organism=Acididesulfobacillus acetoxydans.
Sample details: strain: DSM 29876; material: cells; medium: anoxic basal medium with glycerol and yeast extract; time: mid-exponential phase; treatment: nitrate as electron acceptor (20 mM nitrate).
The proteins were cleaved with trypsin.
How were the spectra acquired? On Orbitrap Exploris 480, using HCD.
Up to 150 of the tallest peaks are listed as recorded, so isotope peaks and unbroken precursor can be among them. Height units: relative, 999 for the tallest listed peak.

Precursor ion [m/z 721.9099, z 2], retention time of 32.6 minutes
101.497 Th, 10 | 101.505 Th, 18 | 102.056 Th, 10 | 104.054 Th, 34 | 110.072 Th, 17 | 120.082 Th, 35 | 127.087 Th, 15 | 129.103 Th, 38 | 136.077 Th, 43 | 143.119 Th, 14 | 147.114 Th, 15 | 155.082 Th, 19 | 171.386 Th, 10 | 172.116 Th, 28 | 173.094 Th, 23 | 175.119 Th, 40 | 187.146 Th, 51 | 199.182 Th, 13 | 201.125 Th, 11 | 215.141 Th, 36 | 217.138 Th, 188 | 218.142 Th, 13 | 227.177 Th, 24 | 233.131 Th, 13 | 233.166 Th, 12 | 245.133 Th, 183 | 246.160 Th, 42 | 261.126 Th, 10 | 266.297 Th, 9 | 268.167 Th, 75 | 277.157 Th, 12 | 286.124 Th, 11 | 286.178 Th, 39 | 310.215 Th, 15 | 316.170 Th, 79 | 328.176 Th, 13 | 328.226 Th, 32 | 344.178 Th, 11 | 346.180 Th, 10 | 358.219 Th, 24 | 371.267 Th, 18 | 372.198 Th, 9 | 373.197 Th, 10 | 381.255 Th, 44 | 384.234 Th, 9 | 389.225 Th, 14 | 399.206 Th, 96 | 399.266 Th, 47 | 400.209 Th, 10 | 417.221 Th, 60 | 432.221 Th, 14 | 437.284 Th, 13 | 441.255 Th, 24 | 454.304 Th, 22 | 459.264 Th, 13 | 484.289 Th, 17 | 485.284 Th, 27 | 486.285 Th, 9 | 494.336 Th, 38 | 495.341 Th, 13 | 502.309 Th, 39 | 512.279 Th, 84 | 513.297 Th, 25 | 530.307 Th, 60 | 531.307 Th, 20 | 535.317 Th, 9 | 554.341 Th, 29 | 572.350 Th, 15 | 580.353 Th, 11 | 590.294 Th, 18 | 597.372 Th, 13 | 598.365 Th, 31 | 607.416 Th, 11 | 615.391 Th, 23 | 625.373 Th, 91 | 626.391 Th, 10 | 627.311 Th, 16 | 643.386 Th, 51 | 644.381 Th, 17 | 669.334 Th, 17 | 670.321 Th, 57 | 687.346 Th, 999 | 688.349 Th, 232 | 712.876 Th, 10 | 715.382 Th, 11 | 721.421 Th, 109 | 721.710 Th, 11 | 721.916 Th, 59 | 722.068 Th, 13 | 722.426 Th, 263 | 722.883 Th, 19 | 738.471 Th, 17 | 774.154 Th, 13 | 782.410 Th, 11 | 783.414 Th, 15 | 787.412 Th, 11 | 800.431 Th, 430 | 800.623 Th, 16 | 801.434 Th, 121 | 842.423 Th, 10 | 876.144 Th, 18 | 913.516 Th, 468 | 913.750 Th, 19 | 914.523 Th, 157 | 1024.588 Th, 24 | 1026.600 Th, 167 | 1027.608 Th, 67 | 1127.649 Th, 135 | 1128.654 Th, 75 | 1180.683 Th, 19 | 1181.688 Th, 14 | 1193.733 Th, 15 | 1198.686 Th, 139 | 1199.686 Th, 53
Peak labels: Imm-E = 102.056, Imm-M = 104.054, int. AT-H2O = 155.082, int. AT = 173.094, y(1) = 175.119, int. TL-CO = 187.146, int. LL-CO = 199.182, int. TL = 215.141, a(2) = 217.138, a(2) iso1 = 218.142, int. LL = 227.177, b(2) = 245.133, y(2) = 246.160, int. LAT-H2O = 268.167, int. LAT = 286.178, int. TLL-H2O = 310.215, b(3) = 316.170, int. TLL = 328.226, y(7)^2 = 344.178, a(4) = 389.225, b(4)-H2O = 399.206, b(4)-H2O iso1 = 400.209, b(4) = 417.221, y(4) = 432.221, a(5) = 502.309, b(5) = 530.307, b(5) iso1 = 531.307, y(6) = 590.294, a(6) = 615.391, b(6)-H2O = 625.373, b(6) = 643.386, y(7)-H2O = 669.334, y(7)-NH3 = 670.321, y(7) = 687.346, y(7) iso1 = 688.349, b(7)-H2O = 738.471, y(8)-H2O = 782.410, y(8)-NH3 = 783.414, y(8) = 800.431, y(8) iso1 = 801.434, y(9) = 913.516, y(9) iso1 = 914.523, y(10) = 1026.600, y(10) iso1 = 1027.608, y(11) = 1127.649, y(11) iso1 = 1128.654, y(12)-H2O = 1180.683, y(12)-H2O iso1 = 1181.688, y(12) = 1198.686, y(12) iso1 = 1199.686
What it could be:
1. MLATLLLPSAGEAR: 0.99
Calculated monoisotopic mass: 1441.7963 Da; Mass error: +6.2 ppm; Intensity explained: 75%; Bonds covered: 10 of 13; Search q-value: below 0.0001; Protein: ABC transporter (DEACI_1023, A0A8S0X3U3); Protein's organism: Acididesulfobacillus acetoxydans; Neutral mass: 1441.805 Da; Residues whose order the peaks leave open: M1-L2, S9-A10, G11-E12